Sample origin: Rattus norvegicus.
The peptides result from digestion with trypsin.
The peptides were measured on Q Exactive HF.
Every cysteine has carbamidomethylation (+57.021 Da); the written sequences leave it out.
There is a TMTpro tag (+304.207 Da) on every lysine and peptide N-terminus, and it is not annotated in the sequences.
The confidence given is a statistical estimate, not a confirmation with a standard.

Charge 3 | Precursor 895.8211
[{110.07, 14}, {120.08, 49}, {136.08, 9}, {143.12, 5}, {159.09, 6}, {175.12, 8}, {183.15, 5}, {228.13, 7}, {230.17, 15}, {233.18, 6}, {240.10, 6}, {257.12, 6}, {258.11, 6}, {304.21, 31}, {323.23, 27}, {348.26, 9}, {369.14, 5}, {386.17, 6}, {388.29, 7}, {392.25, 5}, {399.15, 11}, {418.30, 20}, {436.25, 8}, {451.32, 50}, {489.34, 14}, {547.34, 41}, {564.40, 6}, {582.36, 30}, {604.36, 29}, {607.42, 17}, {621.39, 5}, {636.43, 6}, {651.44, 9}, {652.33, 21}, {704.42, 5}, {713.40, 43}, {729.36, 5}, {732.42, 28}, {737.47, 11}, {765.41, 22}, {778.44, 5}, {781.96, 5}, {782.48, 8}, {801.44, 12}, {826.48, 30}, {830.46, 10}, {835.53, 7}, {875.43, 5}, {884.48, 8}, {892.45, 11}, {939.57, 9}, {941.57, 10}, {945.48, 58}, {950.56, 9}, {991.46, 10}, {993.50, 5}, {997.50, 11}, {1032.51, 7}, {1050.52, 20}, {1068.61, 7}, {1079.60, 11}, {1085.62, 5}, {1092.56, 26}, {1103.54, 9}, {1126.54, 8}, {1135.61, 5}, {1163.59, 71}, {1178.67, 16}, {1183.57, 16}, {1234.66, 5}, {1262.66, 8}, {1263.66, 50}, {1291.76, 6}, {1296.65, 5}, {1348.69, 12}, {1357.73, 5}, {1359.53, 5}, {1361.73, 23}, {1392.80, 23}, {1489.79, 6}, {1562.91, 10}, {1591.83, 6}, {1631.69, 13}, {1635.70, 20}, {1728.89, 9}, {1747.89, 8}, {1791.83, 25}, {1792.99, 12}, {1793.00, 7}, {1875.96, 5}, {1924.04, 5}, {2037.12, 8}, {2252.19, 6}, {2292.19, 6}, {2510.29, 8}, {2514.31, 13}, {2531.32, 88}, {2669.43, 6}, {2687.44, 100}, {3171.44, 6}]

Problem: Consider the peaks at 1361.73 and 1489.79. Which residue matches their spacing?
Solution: Between the peaks lies a gap of 128.06, matching glutamine (Q), for which the residue mass is 128.06.

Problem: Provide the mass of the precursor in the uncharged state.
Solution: (m/z − 1.00728) × 3 = 2684.441 Da.

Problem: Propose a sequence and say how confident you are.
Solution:
* LEPGEDFAVVQQEIIMMK (0.98)

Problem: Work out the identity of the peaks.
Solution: 120.08 -> Imm-F; 386.17 -> int(QQE); 399.15 -> int(PGED); 418.30 -> b1+; 451.32 -> y1+; 547.34 -> b2+; 582.36 -> y2+; 713.40 -> y3+; 826.48 -> y4+; 830.46 -> b5+; 939.57 -> y5+; 945.48 -> b6+; 1068.61 -> y6+; 1092.56 -> b7+; 1163.59 -> b8+; 1234.66 -> a9+; 1262.66 -> b9+; 1361.73 -> b10+; 1489.79 -> b11+; 1728.89 -> b13-H2O+

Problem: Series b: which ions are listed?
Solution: b1, b2, b5, b6, b7, b8, b9, b10 and b11.

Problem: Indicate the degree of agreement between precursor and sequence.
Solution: The expected m/z is 895.8211, making the error 0.0 ppm.

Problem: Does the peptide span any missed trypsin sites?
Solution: None present.

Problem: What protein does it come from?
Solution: Mitogen-activated protein kinase kinase kinase kinase 3 (Map4k3, Q924I2), residues 49 to 66.